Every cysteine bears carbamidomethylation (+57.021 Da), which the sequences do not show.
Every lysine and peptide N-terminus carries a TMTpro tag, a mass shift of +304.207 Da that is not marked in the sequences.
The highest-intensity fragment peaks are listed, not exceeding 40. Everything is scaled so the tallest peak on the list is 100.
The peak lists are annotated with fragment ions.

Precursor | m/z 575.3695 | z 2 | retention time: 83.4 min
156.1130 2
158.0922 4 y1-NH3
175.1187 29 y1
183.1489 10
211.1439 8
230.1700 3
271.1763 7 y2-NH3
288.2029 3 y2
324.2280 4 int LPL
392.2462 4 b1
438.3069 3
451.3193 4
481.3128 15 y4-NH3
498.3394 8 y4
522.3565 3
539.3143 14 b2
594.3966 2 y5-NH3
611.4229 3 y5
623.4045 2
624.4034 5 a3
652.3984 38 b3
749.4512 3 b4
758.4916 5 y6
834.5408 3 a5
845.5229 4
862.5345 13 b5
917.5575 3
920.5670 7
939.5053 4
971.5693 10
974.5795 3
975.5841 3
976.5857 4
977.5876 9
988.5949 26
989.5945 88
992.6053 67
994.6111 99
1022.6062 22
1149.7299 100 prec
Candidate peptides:
1. SFLPLLR 99%
Modifications: only the fixed ones
Monoisotopic mass: 1148.7242 Da
Error: +0.2 ppm
Matched intensity: 40%
Bonds covered: 6 of 6
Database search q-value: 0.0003
Protein: D-beta-hydroxybutyrate dehydrogenase, mitochondrial (Bdh1, P29147)
Location: 178-184
Measured neutral mass: 1148.724 Da

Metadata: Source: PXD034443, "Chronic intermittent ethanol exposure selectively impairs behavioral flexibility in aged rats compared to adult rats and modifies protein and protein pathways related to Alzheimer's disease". The sample under study is from Rattus norvegicus. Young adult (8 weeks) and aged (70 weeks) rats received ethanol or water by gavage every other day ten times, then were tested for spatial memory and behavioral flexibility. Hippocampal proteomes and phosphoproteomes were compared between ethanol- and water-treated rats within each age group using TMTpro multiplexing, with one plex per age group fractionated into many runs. Sample conditions: material: hippocampus; time: young adult (8 weeks old at start); tmt mix: ethanol gavage and water gavage rats; fraction: 24. Protein digestion was performed with trypsin. Measurements were performed with Q Exactive HF as the instrument.